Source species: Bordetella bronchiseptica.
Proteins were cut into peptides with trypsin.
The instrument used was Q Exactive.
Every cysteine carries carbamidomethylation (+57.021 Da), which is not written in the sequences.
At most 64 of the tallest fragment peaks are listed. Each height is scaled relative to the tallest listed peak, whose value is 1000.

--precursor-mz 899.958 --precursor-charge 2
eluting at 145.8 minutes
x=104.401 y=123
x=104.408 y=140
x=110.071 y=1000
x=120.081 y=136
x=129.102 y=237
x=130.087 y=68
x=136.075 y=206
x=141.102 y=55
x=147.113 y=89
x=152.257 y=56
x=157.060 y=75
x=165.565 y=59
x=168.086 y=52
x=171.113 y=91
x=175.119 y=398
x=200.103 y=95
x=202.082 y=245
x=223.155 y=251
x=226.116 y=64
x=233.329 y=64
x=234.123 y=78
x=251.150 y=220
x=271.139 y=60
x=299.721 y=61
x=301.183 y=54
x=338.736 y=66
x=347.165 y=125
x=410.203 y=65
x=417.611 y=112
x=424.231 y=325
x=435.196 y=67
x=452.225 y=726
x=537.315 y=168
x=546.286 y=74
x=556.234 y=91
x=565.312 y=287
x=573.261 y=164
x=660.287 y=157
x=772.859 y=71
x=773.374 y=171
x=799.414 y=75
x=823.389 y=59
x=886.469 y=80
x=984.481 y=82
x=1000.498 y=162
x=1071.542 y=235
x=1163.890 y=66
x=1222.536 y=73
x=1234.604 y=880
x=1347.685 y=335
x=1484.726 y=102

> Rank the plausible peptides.
SNLHIYANIISPEGDR (confidence 0.99)

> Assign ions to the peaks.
[(175.119, "y1+"), (347.165, "y3+"), (573.261, "y5+"), (660.287, "y6+"), (773.374, "y7+"), (886.469, "y8+"), (1000.498, "y9+"), (1071.542, "y10+"), (1234.604, "y11+"), (1347.685, "y12+"), (1484.726, "y13+"), (202.082, "b2+"), (452.225, "b4+"), (565.312, "b5+"), (799.414, "b7+"), (556.234, "y5-NH3+"), (435.196, "b4-NH3+"), (424.231, "a4+"), (537.315, "a5+"), (223.155, "internal LH-CO"), (251.150, "internal LH"), (110.071, "H immonium"), (136.075, "Y immonium")]

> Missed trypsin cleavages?
No, none.

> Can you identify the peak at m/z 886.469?
Identity of m/z 886.469: y8+ - the last 8 residues (IISPEGDR), charge 1+.

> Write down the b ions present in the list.
b2, b4, b5 and b7.

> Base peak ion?
The ion observed at m/z 110.071 is H immonium. It represents the immonium ion of histidine.